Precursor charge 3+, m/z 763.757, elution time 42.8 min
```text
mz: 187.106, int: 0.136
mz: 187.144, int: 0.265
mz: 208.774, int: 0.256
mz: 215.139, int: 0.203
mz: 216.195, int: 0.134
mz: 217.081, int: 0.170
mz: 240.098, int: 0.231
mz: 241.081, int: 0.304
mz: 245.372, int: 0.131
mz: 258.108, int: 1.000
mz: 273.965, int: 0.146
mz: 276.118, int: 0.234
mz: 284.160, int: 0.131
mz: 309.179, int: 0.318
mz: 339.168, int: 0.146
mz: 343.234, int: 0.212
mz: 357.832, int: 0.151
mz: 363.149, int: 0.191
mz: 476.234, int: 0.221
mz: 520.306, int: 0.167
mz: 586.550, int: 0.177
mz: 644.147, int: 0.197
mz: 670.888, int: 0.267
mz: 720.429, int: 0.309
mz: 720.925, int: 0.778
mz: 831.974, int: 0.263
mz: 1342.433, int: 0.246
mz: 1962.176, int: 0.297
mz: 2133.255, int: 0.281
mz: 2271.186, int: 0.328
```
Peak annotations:
187.14: a2
215.14: b2
258.11: y2-H2O
276.12: y2
343.23: b3
363.15: y3
476.23: y4
670.89: b13++
720.43: b14++
Candidate sequences:
1. TLKPATKTAELSVVSTSVISEQ (prob. 90%)
PTMs: none | Elemental formula: C99H173N25O36 | Calculated mass: 2288.2475 Da | Measured neutral mass: 2288.249 Da | Order taken from the database: T1-L2, P4-V13, S15-V18, E21-Q22

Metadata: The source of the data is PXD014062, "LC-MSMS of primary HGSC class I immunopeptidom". Sample from Homo sapiens. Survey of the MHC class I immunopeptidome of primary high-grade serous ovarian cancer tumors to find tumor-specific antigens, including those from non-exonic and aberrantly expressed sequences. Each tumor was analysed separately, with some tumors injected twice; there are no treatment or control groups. Experimental condition: material: ovarian tumor tissue; clinical group: high-grade serous ovarian carcinoma; extract: MHC class I immunoprecipitated peptides (W6/32). Sample preparation did not include digestion with a protease. The instrument in this experiment was Q Exactive HF.